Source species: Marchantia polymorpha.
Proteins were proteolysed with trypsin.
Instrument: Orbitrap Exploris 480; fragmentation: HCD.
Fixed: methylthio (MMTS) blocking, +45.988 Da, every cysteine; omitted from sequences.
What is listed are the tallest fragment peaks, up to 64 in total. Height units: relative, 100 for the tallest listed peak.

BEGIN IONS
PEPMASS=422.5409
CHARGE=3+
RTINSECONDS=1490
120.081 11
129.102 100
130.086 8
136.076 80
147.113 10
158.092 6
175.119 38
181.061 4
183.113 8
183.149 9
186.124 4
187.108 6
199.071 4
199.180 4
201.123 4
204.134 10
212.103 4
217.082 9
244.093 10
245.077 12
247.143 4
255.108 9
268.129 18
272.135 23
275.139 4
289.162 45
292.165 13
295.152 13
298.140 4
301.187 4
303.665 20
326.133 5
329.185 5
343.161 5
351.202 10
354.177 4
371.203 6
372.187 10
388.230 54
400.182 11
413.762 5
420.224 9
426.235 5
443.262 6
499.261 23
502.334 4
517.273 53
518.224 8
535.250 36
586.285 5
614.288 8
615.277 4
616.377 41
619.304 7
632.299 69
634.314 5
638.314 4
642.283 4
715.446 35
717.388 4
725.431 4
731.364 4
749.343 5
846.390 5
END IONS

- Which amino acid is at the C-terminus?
  R, that is, arginine.

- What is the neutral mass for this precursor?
  1264.601 Da. Working: subtract the proton mass 1.00728 from the m/z, then multiply by 3.

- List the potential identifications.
  1. YKQDVDEVNR | 0.98

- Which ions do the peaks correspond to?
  {"imm Y": 136.08, "y1-NH3": 158.09, "y1": 175.12, "internal DE-CO": 217.08, "internal QD": 244.09, "internal DE": 245.08, "b4^2+": 268.13, "y2-NH3": 272.14, "b2-NH3": 275.14, "y2": 289.16, "b2": 292.17, "internal QDV": 343.16, "y3-NH3": 371.20, "internal KQD": 372.19, "y3": 388.23, "b3": 420.22, "y4-H2O": 499.26, "y4": 517.27, "b4-NH3": 518.22, "b4": 535.25, "y5-H2O": 614.29, "y5-NH3": 615.28, "y5": 632.30, "b5": 634.31, "y6": 731.36, "b6": 749.34, "y7": 846.39}

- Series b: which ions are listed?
  b2, b3, b4, b5 and b6.

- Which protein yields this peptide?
  SM/Sec1-family protein (AXG93_3960s1440, A0A176VIM0), residues 452 to 461; it is shared, with other genes numbering 1.